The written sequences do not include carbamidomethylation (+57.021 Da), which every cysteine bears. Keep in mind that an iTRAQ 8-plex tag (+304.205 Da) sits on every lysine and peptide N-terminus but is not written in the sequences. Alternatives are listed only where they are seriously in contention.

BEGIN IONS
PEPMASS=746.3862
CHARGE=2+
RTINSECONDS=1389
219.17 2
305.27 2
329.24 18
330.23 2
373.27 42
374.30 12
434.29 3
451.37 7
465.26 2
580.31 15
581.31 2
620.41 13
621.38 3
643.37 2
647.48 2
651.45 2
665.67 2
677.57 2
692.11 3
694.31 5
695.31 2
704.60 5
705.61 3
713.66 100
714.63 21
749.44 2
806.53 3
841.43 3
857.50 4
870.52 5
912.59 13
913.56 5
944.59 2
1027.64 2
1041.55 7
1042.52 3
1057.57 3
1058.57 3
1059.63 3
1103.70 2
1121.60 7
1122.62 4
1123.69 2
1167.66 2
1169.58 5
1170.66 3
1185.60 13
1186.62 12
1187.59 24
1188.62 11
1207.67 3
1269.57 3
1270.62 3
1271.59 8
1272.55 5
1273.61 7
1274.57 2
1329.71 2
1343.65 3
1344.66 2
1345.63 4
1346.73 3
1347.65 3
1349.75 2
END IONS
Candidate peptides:
1. CDNFAEK (0.90)
Chemical formula: C50[13C]14H102N16[15N]2O20S; Calculated mass: 1490.7649 Da; Explained intensity: 15%; Bonds covered: 5 of 6; Observed mass: 1490.758 Da
Labelled peaks: {"434.29": "y1-NH3+", "451.37": "y1+", "465.26": "b1+", "580.31": "b2+ or y2+", "651.45": "y3+", "694.31": "b3+", "695.31": "b3+ iso1", "841.43": "b4+", "912.59": "y5+", "913.56": "y5+ iso1", "1027.64": "y6+", "1041.55": "b6+", "1042.52": "b6+ iso1"}

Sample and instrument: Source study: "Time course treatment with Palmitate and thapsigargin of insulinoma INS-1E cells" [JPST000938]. The specimen is from Rattus rattus. Proteins were cut into peptides with trypsin. Fragment spectra were generated by CID and measured on LTQ Orbitrap Velos. Fragments were measured at unit resolution, so match them within 0.5 m/z.